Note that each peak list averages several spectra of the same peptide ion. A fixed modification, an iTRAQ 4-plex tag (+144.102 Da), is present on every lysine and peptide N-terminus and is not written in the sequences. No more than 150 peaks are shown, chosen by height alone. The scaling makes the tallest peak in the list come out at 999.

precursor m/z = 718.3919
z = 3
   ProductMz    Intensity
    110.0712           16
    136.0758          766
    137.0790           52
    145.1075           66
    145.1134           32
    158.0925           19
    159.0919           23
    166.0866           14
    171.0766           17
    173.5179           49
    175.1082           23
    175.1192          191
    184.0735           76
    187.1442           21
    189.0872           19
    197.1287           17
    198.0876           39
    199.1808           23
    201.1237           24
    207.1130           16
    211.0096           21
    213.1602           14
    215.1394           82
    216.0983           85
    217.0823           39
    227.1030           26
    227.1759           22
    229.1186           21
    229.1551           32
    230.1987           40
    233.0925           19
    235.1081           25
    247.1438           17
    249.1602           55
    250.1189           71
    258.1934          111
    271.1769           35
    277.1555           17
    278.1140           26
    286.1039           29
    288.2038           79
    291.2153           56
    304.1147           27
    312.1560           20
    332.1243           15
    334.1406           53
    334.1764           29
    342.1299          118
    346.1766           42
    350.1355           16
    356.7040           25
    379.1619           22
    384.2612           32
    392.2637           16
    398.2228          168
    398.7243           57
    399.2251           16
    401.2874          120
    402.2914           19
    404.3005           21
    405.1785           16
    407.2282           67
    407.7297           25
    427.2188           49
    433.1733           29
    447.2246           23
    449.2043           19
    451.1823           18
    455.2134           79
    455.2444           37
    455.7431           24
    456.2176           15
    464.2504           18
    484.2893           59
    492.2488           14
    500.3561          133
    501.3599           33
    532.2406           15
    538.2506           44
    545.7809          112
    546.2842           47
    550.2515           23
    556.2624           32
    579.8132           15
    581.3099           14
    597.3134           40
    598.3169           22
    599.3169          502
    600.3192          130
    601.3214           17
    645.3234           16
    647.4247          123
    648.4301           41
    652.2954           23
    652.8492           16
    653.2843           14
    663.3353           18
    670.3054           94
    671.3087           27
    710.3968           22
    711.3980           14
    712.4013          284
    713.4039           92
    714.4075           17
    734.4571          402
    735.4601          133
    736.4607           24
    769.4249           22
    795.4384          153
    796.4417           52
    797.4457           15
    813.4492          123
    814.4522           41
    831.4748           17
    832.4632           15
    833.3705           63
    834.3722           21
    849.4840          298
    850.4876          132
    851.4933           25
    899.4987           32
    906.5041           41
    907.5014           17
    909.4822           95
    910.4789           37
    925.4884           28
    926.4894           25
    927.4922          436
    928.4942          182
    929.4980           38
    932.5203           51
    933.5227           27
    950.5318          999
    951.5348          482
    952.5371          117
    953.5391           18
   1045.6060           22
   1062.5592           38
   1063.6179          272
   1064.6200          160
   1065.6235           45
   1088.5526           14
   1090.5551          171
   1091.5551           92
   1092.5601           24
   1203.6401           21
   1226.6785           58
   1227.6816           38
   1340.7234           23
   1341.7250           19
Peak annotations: 175.1192 y(1) +R, 288.2038 y(2) +L, 401.2874 y(3) +L, 500.3561 y(4) +V, 647.4247 y(5) +F, 734.4571 y(6) +S, 849.4840 y(7) +D, 950.5318 y(8) +T, 1063.6179 y(9) +I, 1226.6785 y(10) +Y, 1340.7234 y(11) +N, 600.3192 y(15)+++, 258.1934 b(1) +I, 484.2893 b(3) +PE, 599.3169 b(4) +D, 712.4013 b(5) +I, 813.4492 b(6) +T, 927.4922 b(7) +N, 1090.5551 b(8) +Y, 1203.6401 b(9) +I, 158.0925 y(1)-NH3, 271.1769 y(2)-NH3, 384.2612 y(3)-NH3, 831.4748 y(7)-H2O, 832.4632 y(7)-NH3, 932.5203 y(8)-H2O, 1045.6060 y(9)-H2O, 769.4249 y(13)-NH3++, 581.3099 b(4)-H2O, 795.4384 b(6)-H2O, 909.4822 b(7)-H2O, 230.1987 a(1), 899.4987 a(7), 1062.5592 a(8), 187.1442 int. IT-CO, 189.0872 int. TD-CO, 197.1287 int. IT-H2O, 198.0876 int. TN-H2O, 199.1808 int. LL-CO, 201.1237 int. DI-CO, 207.1130 int. SF-CO, 213.1602 int. VL, 215.1394 int. IT, 216.0983 int. TN, 217.0823 int. TD, 227.1030 int. PE, 227.1759 int. LL, 229.1186 int. DI, 235.1081 int. SF, 247.1438 int. FV, 249.1602 int. YI-CO, 250.1189 int. NY-CO, 277.1555 int. YI, 278.1140 int. NY, 286.1039 int. TDS-H2O, 304.1147 int. TDS, 332.1243 int. DSF-H2O, 334.1764 int. SFV, 342.1299 int. PED, 350.1355 int. DSF, 379.1619 int. TNY, 449.2043 int. DSFV, 451.1823 int. TDSF, 455.2134 int. PEDI, 492.2488 int. ITNY, 556.2624 int. PEDIT, 670.3054 int. PEDITN, 136.0758 immonium Y, 145.1075 tag ion, 137.0790 immonium Y 13C, 402.2914 y(3) 13C, 456.2176 int. PEDI 13C, 501.3599 y(4) 13C, 648.4301 y(5) 13C, 671.3087 int. PEDITN 13C, 713.4039 b(5) 13C, 714.4075 b(5) 13C2, 735.4601 y(6) 13C, 736.4607 y(6) 13C2, 796.4417 b(6)-H2O 13C, 797.4457 b(6)-H2O 13C2, 814.4522 b(6) 13C, 850.4876 y(7) 13C, 851.4933 y(7) 13C2, 910.4789 b(7)-H2O 13C, 928.4942 b(7) 13C, 929.4980 b(7) 13C2, 933.5227 y(8)-H2O 13C, 951.5348 y(8) 13C, 952.5371 y(8) 13C2, 953.5391 y(8) 13C3, 1064.6200 y(9) 13C, 1065.6235 y(9) 13C2, 1091.5551 b(8) 13C, 1092.5601 b(8) 13C2, 1227.6816 y(10) 13C, 1341.7250 y(11) 13C
Assignment: IPEDITNYITDSFVLLR - 99%
Mods: only the fixed ones
Calculated monoisotopic mass: 2152.1538 Da
Bond coverage: 16 of 16

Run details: Organism of origin: Plasmodium falciparum. Peptide fragmentation: HCD.